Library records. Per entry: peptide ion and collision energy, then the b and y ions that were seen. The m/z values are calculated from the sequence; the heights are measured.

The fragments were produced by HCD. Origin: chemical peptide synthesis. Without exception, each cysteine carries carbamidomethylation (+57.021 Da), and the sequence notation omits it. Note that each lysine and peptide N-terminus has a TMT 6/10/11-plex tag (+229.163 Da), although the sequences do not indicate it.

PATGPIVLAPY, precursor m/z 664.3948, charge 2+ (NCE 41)
(279.134, 1000) <y2>
(766.466, 680) <b6>
(556.329, 510) <b4>
(865.534, 480) <b7>
(499.308, 170) <b3>
(398.260, 150) <b2>
(978.619, 130) <b8>
(653.382, 60) <b5>
(182.081, 40) <y1>
(350.171, 30) <y3>
(1049.656, 30) <b9>

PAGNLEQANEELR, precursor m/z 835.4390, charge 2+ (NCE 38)
(288.203, 1000) <y2>
(175.119, 860) <y1>
(569.324, 530) <b4>
(811.451, 510) <b6>
(398.260, 440) <b2>
(682.409, 390) <b5>
(417.246, 320) <y3>
(859.427, 270) <y7>
(939.510, 270) <b7>
(455.282, 200) <b3>
(1272.618, 170) <y11>
(1010.547, 140) <b8>
(731.368, 130) <y6>
(988.469, 120) <y8>
(1101.553, 110) <y9>
(1343.655, 100) <y12>
(546.288, 90) <y4>
(660.331, 90) <y5>
(1124.590, 90) <b9>
(1382.675, 90) <b11>
(1495.759, 90) <b12>
(1253.632, 80) <b10>
(1215.596, 50) <y10>
(327.223, 40) <b1>

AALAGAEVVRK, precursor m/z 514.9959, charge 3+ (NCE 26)
(365.760, 1000) <y4^2+>
(813.467, 710) <b7>
(621.890, 390) <y10^2+>
(376.276, 240) <y1>
(584.356, 240) <b10^2+>
(684.424, 230) <b6>
(529.830, 170) <y8^2+>
(613.387, 170) <b5>
(586.372, 160) <y9^2+>
(301.207, 120) <b1>
(485.328, 100) <b3>
(912.535, 100) <b8>
(556.366, 90) <b4>
(372.244, 80) <b2>
(494.311, 40) <y7^2+>

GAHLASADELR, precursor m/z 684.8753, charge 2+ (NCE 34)
(288.203, 1000) <y2>
(417.246, 875) <y3>
(952.505, 875) <b8>
(175.119, 750) <y1>
(1081.548, 625) <b9>
(495.288, 500) <b3>
(541.277, 500) <b9^2+>
(358.229, 375) <b2>
(608.372, 375) <b4>
(761.379, 375) <y7>
(287.192, 250) <b1>
(476.756, 250) <b8^2+>
(541.783, 250) <y10^2+>
(679.409, 250) <b5>
(874.463, 250) <y8>
(1011.522, 250) <y9>
(1082.559, 250) <y10>
(597.819, 125) <b10^2+>
(690.342, 125) <y6>
(766.441, 125) <b6>

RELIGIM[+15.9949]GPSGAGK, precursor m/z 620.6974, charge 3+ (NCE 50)
(433.297, 1000) <y2>
(798.503, 788) <b5>
(561.356, 775) <y4>
(648.388, 775) <y5>
(399.755, 688) <b5^2+>
(258.161, 600) <b2^2+>
(386.271, 450) <b1>
(504.334, 425) <y3>
(376.276, 375) <y1>
(515.314, 337) <b2>
(314.703, 288) <b3^2+>
(628.398, 288) <b3>
(745.441, 200) <y6>
(193.639, 188) <b1^2+>
(802.462, 175) <y7>
(456.297, 162) <b6^2+>
(741.482, 162) <b4>
(911.588, 137) <b6>
(371.245, 125) <b4^2+>
(373.224, 25) <y6^2+>
(529.815, 25) <b7^2+>

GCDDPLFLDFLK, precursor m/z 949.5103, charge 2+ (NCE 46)
(677.276, 1000) <b4>
(562.249, 570) <b3>
(376.276, 300) <y1>
(287.192, 170) <b1>
(636.428, 140) <y3>
(447.222, 130) <b2>
(489.360, 110) <y2>
(774.329, 110) <b5>
(887.413, 110) <b6>
(751.455, 40) <y4>
(1034.481, 40) <b7>
(1262.592, 30) <b9>
(864.539, 20) <y5>
(1011.608, 10) <y6>